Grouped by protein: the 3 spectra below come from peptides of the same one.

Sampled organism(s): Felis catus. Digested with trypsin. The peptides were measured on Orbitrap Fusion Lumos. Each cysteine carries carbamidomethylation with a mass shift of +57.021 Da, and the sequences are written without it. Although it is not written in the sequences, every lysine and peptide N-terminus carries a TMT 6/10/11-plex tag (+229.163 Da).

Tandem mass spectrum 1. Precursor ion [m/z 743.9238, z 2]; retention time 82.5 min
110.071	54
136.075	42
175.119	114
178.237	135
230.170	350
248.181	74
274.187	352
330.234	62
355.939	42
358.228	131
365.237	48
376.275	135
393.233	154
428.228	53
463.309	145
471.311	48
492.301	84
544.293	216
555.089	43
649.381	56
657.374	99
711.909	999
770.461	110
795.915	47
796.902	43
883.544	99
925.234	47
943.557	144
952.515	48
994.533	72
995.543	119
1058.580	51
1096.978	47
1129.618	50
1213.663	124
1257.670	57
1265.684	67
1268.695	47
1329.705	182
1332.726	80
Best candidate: QADILLQSDVR (very strong, 99%)
Assignments:
y1	175.119
y2	274.187
y8	943.557
y9	1058.580
y10	1129.618
b1	358.228
b3	544.293
b4	657.374
b5	770.461
b6	883.544
b9	1213.663
a1	330.234
cleaved tag	230.170

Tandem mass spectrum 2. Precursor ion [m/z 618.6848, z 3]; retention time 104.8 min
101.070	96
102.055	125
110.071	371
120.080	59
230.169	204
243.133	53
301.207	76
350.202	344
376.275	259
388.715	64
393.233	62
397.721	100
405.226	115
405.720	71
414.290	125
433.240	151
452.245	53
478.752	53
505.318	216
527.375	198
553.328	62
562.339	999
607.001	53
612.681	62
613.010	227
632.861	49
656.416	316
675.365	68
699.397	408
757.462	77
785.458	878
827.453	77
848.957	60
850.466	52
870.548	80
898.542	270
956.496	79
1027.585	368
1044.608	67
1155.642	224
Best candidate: ALLEEIEQHGEK (very strong, 99%)
Assignments:
y1	376.275
y2	505.318
y3	562.339
y4	699.397
y4²⁺	350.202
y5	827.453
y6	956.496
y6²⁺	478.752
b1	301.207
b2	414.290
b3	527.375
b4	656.416
b5	785.458
b6	898.542
b7	1027.585
b8	1155.642
b10²⁺	675.365
y5-H2O²⁺	405.226
y5-NH3²⁺	405.720
a5	757.462
a6	870.548
precursor-H2O³⁺	612.681
precursor-NH3³⁺	613.010
int. LE	243.133
imm Q	101.070
imm E	102.055
imm H	110.071
cleaved tag	230.169

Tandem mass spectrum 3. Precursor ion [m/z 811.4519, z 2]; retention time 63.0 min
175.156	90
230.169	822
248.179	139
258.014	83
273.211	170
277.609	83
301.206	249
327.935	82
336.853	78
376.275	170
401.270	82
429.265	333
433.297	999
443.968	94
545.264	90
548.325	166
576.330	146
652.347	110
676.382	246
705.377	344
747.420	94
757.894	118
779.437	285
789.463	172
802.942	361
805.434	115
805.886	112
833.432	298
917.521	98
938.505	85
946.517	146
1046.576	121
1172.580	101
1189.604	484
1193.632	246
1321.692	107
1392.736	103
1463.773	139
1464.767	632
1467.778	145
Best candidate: AQFEQLQDGK (very strong, 99%)
Assignments:
y1	376.275
y2	433.297
y3	548.325
y4	676.382
y5	789.463
y6	917.521
y8	1193.632
y9	1321.692
b1	301.206
b2	429.265
b3	576.330
b4	705.377
b5	833.432
b6	946.517
b8	1189.604
y9-H2O²⁺	652.347
b8-NH3	1172.580
a1	273.211
a2	401.270
a5	805.434
precursor-NH3²⁺	802.942
cleaved tag	230.169

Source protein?
Plectin (PYGM, A0ABI7VTX6).